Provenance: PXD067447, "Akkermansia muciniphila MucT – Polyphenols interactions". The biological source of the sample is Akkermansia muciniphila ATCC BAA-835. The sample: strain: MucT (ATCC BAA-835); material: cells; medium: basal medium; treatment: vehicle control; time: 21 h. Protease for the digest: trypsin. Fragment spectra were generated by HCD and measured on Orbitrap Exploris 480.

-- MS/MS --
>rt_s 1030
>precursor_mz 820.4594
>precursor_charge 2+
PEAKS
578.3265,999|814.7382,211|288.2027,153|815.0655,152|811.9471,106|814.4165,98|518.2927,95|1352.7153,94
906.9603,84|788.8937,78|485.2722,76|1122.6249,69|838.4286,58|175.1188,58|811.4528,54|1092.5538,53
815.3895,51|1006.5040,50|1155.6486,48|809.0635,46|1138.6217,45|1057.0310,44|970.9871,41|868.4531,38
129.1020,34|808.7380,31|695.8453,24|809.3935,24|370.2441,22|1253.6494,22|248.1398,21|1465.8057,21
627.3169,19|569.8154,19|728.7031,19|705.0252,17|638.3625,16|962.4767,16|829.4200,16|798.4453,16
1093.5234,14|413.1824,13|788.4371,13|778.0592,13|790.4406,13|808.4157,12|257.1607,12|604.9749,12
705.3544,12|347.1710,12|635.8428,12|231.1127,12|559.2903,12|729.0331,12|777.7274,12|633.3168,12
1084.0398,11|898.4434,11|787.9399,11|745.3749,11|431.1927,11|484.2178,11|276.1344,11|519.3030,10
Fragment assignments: 175.12 y1, 288.20 y2, 518.29 y4, 633.32 y5, 1155.65 y10, 578.33 y10²⁺, 635.84 y11²⁺, 257.16 b3, 370.24 b4, 485.27 b5, 1122.62 b11, 1352.72 b13, 1465.81 b14, 829.42 y7-NH3, 1138.62 y10-NH3, 569.82 y10-NH3²⁺, 1253.65 y11-NH3, 811.45 prec-H2O²⁺, 811.95 prec-NH3²⁺, 638.36 int(PVIGRD)
Proposed peptides:
1. AGKIDPVIGRDTEIR (0.99)
Theoretical neutral mass: 1638.9053 Da
Share of listed intensity explained: 57%
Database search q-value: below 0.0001
Protein match: Chaperone protein ClpB (clpB, B2UQD4)
Species: Akkermansia muciniphila
Precursor neutral mass: 1638.904 Da